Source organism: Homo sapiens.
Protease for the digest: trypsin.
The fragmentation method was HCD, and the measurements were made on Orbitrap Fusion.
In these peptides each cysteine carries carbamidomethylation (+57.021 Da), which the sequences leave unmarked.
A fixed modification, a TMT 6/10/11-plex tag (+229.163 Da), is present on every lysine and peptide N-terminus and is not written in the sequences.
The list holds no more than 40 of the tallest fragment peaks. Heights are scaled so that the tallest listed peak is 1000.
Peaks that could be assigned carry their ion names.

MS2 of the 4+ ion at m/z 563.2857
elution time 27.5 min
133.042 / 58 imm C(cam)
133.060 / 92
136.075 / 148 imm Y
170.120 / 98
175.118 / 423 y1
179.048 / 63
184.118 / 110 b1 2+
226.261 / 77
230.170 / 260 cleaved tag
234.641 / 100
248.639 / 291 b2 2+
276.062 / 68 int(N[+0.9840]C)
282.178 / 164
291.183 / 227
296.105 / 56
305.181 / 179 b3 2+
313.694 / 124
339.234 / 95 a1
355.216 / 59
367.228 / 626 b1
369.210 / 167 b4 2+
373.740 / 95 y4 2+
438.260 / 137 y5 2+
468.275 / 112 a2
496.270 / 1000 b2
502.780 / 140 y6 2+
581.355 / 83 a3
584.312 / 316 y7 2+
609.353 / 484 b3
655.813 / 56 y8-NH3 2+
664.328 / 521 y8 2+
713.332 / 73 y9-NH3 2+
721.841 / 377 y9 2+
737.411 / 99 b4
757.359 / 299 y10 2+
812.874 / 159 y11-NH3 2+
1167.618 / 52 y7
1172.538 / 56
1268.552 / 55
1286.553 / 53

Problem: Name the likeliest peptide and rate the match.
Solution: HELQAN[+0.9840]CYEEVKDR
Match probability: 99%